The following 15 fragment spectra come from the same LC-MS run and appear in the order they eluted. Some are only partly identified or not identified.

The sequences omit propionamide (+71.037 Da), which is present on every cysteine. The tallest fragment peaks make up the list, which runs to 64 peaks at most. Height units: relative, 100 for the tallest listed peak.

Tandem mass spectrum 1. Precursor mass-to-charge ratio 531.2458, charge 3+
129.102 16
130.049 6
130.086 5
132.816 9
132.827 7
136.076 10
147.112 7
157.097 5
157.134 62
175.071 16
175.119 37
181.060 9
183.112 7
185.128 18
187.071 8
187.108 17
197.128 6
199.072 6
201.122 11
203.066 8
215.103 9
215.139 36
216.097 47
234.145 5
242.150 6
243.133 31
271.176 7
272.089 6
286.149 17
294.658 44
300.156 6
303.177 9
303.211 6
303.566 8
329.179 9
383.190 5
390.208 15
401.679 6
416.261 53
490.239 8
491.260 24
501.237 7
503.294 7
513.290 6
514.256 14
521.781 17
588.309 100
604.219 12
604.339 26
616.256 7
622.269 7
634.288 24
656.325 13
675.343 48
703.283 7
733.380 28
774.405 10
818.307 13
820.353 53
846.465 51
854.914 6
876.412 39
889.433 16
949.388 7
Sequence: DSSGQQ(deam)VDVSPTSQR
Assignment confidence: 50%
Lower-ranked matches: DSSGQ(deam)QVDVSPTSQR - 45%
Labelled peaks (top candidate):
- 175.071: a2
- 175.119: y1
- 203.066: b2
- 272.089: b3-18
- 286.149: y2-17
- 294.658: y5^2+
- 303.177: y2
- 390.208: y3
- 491.260: y4
- 588.309: y5
- 604.219: b6
- 675.343: y6
- 703.283: b7
- 774.405: y7
- 818.307: b8
- 889.433: y8

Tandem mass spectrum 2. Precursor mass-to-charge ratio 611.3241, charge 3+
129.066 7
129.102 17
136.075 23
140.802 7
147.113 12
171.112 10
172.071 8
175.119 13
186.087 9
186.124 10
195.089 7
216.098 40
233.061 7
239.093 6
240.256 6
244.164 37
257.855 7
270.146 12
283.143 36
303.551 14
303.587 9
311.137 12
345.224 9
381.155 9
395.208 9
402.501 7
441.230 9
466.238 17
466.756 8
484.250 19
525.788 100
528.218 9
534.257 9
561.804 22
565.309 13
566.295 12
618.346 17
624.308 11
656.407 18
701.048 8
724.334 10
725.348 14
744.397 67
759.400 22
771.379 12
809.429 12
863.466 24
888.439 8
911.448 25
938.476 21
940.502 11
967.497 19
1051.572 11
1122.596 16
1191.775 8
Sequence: ASVHAVLGQPVFHGGEPK with an M+2 precursor
Assignment confidence: 85%
Lower-ranked matches: ASVHAVLGQ(deam)PVFHGGEPK with an M+1 precursor - 5%
Labelled peaks (top candidate):
- 129.102: y1-18
- 147.113: y1
- 244.164: y2
- 395.208: b4
- 466.238: b5
- 484.250: y9^2+
- 565.309: b6
- 624.308: y6
- 771.379: y7
- 863.466: b9
- 967.497: y9

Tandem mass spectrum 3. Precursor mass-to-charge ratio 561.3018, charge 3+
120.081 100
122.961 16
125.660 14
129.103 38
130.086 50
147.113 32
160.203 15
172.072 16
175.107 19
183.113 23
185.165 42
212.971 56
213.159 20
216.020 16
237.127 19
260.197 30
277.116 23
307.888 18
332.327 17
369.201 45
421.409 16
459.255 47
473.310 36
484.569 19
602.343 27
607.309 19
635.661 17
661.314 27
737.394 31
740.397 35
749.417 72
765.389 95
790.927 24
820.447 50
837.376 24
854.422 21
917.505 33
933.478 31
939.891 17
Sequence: unidentified

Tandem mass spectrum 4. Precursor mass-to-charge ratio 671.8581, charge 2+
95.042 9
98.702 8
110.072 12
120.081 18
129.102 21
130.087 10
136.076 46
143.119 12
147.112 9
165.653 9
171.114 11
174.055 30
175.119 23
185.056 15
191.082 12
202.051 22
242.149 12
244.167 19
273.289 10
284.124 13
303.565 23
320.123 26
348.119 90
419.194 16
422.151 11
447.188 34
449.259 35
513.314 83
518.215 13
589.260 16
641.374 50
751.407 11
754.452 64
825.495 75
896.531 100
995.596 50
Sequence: W(diox)EVAALQPQLR
Assignment confidence: 90%
Labelled peaks:
- 143.119: int. VA-28
- 171.114: int. VA
- 175.119: y1
- 191.082: a1
- 242.149: int. LQ
- 320.123: a2
- 348.119: b2
- 419.194: a3
- 447.188: b3
- 513.314: y4
- 589.260: b5
- 641.374: y5
- 754.452: y6
- 825.495: y7
- 896.531: y8
- 995.596: y9

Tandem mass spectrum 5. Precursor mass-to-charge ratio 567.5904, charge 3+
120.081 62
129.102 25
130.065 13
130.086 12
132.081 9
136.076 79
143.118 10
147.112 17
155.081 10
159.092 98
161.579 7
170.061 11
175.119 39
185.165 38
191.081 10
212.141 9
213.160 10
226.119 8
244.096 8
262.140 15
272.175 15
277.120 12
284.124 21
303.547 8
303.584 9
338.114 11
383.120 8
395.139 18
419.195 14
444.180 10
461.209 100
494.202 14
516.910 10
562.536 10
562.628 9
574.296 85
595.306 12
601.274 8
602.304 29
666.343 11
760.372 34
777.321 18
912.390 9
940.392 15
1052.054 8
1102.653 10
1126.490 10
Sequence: YCGVPGEYWLGNDR with an M+1 precursor
Assignment confidence: 99%
Labelled peaks:
- 136.076: immonium Y
- 155.081: int. PG
- 159.092: immonium W
- 175.119: y1
- 284.124: int. PGE
- 338.114: b2
- 395.139: b3
- 444.180: y4-17
- 461.209: y4
- 494.202: b4
- 574.296: y5
- 760.372: y6
- 777.321: b7
- 912.390: a8
- 940.392: b8

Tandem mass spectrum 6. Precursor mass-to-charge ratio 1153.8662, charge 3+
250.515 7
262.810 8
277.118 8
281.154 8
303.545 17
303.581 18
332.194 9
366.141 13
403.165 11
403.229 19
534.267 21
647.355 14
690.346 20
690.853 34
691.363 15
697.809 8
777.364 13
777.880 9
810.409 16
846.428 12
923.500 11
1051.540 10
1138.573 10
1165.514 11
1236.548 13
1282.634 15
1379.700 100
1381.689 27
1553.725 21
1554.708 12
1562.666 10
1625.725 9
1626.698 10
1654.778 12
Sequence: EFGSPDGVCLHSVDAAFTCPGSSQLYIMAGQK with an M+2 precursor
Assignment confidence: 90%
Labelled peaks:
- 277.118: b2
- 332.194: y3
- 403.165: b4-18
- 403.229: y4
- 534.267: y5
- 647.355: y6
- 690.346: y13^2+
- 690.853: y13^2+ isotope
- 777.364: y14^2+
- 810.409: y7
- 923.500: y8
- 1051.540: y9
- 1138.573: y10
- 1282.634: y12
- 1379.700: y13
- 1553.725: y14
- 1554.708: b29-18^2+
- 1654.778: y15

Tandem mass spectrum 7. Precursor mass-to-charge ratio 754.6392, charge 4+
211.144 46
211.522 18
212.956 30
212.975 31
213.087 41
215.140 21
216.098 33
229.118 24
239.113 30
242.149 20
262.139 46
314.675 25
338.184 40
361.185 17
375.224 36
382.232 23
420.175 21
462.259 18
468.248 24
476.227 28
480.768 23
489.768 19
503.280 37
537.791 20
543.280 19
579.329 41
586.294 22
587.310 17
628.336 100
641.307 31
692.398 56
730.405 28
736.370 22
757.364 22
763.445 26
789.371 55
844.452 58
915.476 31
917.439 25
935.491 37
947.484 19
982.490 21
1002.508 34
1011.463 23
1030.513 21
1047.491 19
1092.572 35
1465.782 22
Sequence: THVLQLANTNPLYPDFSTSANNIQIDK with an M+1 precursor
Assignment confidence: 99%
Labelled peaks:
- 211.144: int. PL
- 213.087: int. PD
- 216.098: int. NT
- 229.118: int. ID
- 239.113: b2
- 242.149: int. LQ
- 262.139: y2
- 338.184: b3
- 375.224: y3
- 382.232: b7^2+
- 480.768: b9-18^2+
- 489.768: b9^2+
- 503.280: y4
- 537.791: b10-18^2+
- 543.280: y10-18^2+
- 579.329: b5
- 692.398: b6
- 730.405: y6
- 763.445: b7
- 844.452: y7
- 915.476: y8
- 947.484: b17-18^2+
- 1002.508: y9
- 1092.572: b10
- 1465.782: b13

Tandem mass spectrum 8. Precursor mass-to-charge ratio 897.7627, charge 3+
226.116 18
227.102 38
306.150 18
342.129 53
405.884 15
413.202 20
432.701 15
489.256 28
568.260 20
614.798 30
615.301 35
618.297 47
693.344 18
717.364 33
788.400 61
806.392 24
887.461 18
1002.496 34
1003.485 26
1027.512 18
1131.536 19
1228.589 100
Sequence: STLSVTCMVTGFYPEDVAVEWQR with an M+2 precursor
Assignment confidence: 90%
Labelled peaks:
- 227.102: int. PE
- 342.129: int. PED
- 489.256: y3
- 614.798: y10^2+
- 615.301: y10^2+ isotope
- 618.297: y4
- 717.364: y5
- 788.400: y6
- 887.461: y7
- 1002.496: y8
- 1131.536: y9
- 1228.589: y10

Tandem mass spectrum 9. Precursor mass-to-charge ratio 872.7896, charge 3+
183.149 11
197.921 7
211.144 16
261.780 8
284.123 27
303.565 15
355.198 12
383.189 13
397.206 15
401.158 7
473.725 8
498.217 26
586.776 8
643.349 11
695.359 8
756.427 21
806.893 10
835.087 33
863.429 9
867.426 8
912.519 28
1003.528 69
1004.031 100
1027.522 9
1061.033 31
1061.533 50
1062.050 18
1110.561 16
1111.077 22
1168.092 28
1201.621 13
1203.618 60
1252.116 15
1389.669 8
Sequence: IPADVDPLAITSSLSSDGVLTVNGPR with a sodium ion in place of a proton (+21.982 Da); the site is not settled
Assignment confidence: 40%
Labelled peaks:
- 183.149: a2
- 211.144: b2
- 284.123: int. PAD
- 383.189: int. PADV
- 397.206: b4
- 498.217: int. PADVD
- 643.349: y6
- 756.427: y7
- 835.087: y25^3+
- 912.519: y9
- 1003.528: y20^2+
- 1004.031: y20^2+ isotope
- 1061.033: y21^2+
- 1061.533: y21^2+ isotope
- 1110.561: y22^2+
- 1168.092: y23^2+
- 1203.618: y24^2+
- 1252.116: y25^2+

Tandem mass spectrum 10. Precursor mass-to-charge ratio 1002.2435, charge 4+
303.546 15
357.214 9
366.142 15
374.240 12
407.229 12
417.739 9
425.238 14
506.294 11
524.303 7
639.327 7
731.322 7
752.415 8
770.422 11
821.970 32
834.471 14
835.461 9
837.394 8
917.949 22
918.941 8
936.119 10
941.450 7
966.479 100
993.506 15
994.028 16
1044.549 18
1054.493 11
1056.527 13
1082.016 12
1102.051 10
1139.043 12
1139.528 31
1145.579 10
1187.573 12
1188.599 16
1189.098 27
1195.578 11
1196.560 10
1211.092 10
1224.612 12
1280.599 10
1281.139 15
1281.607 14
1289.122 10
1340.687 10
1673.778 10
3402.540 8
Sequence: EVLTVDLTTTN(deam)LEWLNGCPPPYHTFEEPTYVNLK
Assignment confidence: 50%
Lower-ranked matches: EVLTVDLTTTNLEWLN(deam)GCPPPYHTFEEPTYVNLK - 30%; EVLTVDLTTTNLEWLNGCPPPYHTFEEPTYVNLK with an M+1 precursor - 10%
Labelled peaks (top candidate):
- 357.214: y3-17
- 374.240: y3
- 417.739: y7^2+
- 425.238: b4-18
- 524.303: b5-18
- 752.415: b7-18
- 770.422: b7
- 834.471: y7
- 917.949: y15^2+
- 966.479: y16^2+
- 1082.016: y18^2+
- 1139.043: y19^2+
- 1188.599: b11
- 1195.578: y20^2+

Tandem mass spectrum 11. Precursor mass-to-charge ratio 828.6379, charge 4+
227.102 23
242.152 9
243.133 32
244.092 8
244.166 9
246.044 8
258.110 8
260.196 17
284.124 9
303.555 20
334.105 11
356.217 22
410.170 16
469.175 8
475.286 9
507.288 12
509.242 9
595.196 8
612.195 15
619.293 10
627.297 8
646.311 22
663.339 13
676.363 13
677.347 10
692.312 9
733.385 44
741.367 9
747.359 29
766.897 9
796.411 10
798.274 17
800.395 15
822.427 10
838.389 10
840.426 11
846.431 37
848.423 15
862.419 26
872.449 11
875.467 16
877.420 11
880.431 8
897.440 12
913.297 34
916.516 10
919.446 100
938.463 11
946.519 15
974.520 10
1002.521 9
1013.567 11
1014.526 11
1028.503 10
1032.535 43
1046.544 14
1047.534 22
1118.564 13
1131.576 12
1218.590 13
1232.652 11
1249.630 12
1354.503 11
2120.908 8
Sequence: AM(ox)DYDWDPEGTGLSVVYYTVLGEGSNSGAIK with an M+1 precursor
Assignment confidence: 90%
Labelled peaks:
- 242.152: int. GAI
- 244.092: int. GEG
- 260.196: y2
- 284.124: int. PEG
- 334.105: b3
- 475.286: y5
- 612.195: b5
- 676.363: y7
- 733.385: y8
- 798.274: b6
- 862.419: y9
- 913.297: b7
- 919.446: y10
- 1014.526: y11-18
- 1032.535: y11
- 1232.652: y13
- 1354.503: b12

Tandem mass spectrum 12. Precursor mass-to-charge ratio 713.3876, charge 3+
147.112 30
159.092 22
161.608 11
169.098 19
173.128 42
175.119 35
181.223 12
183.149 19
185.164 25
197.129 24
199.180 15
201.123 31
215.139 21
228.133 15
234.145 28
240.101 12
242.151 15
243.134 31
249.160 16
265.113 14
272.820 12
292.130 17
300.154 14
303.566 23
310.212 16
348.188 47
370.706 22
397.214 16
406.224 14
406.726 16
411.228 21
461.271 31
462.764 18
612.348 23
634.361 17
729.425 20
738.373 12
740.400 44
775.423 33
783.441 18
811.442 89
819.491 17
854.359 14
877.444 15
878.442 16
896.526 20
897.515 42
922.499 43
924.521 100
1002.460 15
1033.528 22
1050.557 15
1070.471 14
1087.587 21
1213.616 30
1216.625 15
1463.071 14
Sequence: RQVVEQALYQFSNLLNSK with an M+1 precursor
Assignment confidence: 99%
Labelled peaks:
- 147.112: y1
- 228.133: int. QV
- 234.145: y2
- 242.151: b4^2+
- 292.130: int. YQ
- 348.188: y3
- 370.706: b6^2+
- 397.214: b7-18^2+
- 406.224: b7^2+
- 406.726: b7^2+ isotope
- 461.271: y4
- 462.764: b8^2+
- 612.348: b5
- 740.400: b6
- 775.423: y7
- 783.441: a7
- 811.442: b7
- 877.444: y15^2+
- 896.526: a8
- 922.499: y8
- 924.521: b8
- 1033.528: y9-17
- 1050.557: y9
- 1087.587: b9
- 1213.616: y10

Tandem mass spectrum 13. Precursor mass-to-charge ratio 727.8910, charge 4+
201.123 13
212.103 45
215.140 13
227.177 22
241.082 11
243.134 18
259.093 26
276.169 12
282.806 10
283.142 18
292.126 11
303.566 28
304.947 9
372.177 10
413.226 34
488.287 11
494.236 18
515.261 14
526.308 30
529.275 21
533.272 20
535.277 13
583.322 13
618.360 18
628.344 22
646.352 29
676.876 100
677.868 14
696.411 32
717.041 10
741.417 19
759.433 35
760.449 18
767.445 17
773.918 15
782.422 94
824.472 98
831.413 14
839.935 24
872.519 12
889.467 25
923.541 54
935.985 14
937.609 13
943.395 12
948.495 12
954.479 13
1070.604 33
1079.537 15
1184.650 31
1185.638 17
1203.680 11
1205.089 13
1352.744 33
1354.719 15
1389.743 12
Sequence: IIGFGSALLEEVDPNPANFVGAGIIHTR with an M+1 precursor
Assignment confidence: 99%
Labelled peaks:
- 212.103: int. PN
- 215.140: int. LE-28
- 227.177: b2
- 241.082: int. EE-18
- 243.134: int. LE
- 259.093: int. EE
- 276.169: y2
- 283.142: int. NPA
- 292.126: int. FGS
- 372.177: int. LEE
- 413.226: y3
- 488.287: b5
- 494.236: int. PNPAN
- 526.308: y4
- 529.275: int. PANFV
- 618.360: a7
- 628.344: y12^2+
- 646.352: b7
- 676.876: y13^2+
- 696.411: y6
- 717.041: y20^3+
- 741.417: b8-18
- 759.433: b8
- 767.445: y7
- 773.918: y15-17^2+
- 782.422: y15^2+
- 824.472: y8
- 831.413: y16-17^2+
- 839.935: y16^2+
- 872.519: b9
- 889.467: y17^2+
- 923.541: y9
- 1070.604: y10
- 1184.650: y11
- 1352.744: y13

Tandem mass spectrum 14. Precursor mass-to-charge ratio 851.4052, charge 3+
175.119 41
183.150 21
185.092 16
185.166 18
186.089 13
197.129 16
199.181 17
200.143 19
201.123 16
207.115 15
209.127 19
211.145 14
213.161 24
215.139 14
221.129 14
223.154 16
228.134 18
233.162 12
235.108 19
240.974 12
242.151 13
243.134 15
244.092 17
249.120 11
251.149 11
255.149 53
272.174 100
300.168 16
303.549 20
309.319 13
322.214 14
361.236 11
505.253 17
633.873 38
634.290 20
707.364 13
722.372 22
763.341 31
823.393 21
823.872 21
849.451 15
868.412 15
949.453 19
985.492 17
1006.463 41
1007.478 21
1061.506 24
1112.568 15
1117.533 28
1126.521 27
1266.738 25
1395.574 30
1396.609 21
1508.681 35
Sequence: WLESYLLHLEEMGVSEEMQAR with an M+2 precursor
Assignment confidence: 99%
Labelled peaks:
- 175.119: y1
- 272.174: a2
- 300.168: b2
- 505.253: y4
- 634.290: y5
- 707.364: b11^2+
- 763.341: y6
- 949.453: y8
- 1006.463: y9
- 1061.506: y18^2+
- 1395.574: y12
- 1508.681: y13

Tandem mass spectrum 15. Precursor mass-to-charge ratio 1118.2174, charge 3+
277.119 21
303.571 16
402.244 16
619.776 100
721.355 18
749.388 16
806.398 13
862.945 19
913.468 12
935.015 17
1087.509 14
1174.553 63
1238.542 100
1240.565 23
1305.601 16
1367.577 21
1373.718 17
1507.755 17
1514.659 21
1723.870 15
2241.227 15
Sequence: TDLLALDPHSVDYLLGLFEPGDM(ox)QYELNR with an M+2 precursor
Assignment confidence: 45%
Lower-ranked matches: TDLLALDPHSVDYLLGLFEP(ox)GDMQYELNR with an M+2 precursor - 10%
Labelled peaks (top candidate):
- 277.119: int. FE
- 402.244: y3
- 619.776: y10^2+
- 1238.542: y10
- 1367.577: y11
- 1514.659: y12
- 1723.870: b16

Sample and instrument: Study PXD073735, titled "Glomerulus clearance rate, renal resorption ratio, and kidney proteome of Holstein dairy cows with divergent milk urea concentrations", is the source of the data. Source species: Bos taurus. Sample details: strain: German Holstein; material: kidney cortex and medulla; medium: total mixed ration, 15% crude protein. The proteins had been digested by trypsin. Recorded on Q Exactive HF.